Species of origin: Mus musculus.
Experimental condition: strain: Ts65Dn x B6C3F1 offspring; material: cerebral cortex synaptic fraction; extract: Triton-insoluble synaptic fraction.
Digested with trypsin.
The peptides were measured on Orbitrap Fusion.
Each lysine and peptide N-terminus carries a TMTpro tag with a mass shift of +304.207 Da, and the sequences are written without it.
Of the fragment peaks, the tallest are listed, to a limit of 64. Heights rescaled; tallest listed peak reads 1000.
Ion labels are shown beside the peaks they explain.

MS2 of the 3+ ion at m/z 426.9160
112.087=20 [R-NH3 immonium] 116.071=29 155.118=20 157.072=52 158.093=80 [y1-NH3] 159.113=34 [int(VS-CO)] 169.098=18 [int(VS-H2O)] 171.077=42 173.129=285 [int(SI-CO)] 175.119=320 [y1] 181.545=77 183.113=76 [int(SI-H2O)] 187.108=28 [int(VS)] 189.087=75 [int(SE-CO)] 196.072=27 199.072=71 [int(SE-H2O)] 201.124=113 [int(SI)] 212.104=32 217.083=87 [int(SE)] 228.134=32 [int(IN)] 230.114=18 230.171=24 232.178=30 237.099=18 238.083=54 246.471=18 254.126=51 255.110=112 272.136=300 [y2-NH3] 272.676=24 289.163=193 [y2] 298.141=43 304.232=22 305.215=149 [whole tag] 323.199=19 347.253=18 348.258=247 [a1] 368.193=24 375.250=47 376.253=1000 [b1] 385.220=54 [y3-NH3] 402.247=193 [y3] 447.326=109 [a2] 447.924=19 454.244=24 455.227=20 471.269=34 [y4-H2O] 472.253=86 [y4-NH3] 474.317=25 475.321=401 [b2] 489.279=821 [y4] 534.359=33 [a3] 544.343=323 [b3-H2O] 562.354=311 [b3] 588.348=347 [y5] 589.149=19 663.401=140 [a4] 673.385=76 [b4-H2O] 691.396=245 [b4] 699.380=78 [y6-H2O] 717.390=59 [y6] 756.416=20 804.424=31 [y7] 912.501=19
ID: AVSEVSINR
Assignment confidence: almost certain
PTMs: only the fixed ones
Elemental formula: C48[13C]7H96N14[15N]2O18
Error: -0.2 ppm
Explained intensity: 87%
Backbone bonds with an ion: 8 of 8
From protein: Disks large-associated protein 1 (Dlgap1, Q9D415)
Position in protein: 416-424
Protein's organism: Mus musculus
Order not fixed by the main ion series: none